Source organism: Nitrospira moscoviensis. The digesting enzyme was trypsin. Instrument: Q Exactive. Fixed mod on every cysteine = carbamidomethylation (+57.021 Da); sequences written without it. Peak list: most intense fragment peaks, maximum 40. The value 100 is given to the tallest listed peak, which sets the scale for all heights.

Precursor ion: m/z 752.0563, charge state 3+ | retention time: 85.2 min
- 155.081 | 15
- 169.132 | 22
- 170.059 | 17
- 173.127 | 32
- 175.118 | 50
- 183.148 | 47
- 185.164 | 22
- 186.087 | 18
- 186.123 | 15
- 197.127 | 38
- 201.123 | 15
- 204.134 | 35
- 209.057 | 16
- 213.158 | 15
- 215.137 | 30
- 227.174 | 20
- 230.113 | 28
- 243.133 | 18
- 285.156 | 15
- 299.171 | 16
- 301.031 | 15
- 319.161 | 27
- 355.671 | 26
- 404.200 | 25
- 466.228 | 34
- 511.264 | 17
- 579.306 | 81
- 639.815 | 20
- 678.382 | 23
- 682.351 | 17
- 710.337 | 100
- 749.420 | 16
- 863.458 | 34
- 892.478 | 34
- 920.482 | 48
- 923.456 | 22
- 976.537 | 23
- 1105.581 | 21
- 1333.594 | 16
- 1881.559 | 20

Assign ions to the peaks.
710.34 (b6) | 920.48 (b8) | 197.13 (internal IT-18) | 204.13 (y2) | 466.23 (y4) | 892.48 (a8) | 863.46 (y8) | 215.14 (internal IT) | 230.11 (internal TQ) | 319.16 (y3) | 355.67 (b6^2+) | 404.20 (b7^2+) | 976.54 (y9) | 678.38 (y6) | 185.16 (internal VL-28) | 1105.58 (y10) | 639.82 (b11^2+) | 243.13 (internal EI) | 186.09 (internal NA) | 511.26 (b9^2+) | 299.17 (internal INA) | 749.42 (y7) | 285.16 (internal NAV) | 213.16 (internal VL) | 186.12 (y2-18)

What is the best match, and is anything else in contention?
RHGVEMPITQEINAVLFDGK
Reliability: 0.99

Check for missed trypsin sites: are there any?
1, after R1.

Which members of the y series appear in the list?
y2, y3, y4, y6, y7, y8, y9 and y10.

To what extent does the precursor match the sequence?
Calculated m/z 752.0598 implies an error of -4.7 ppm.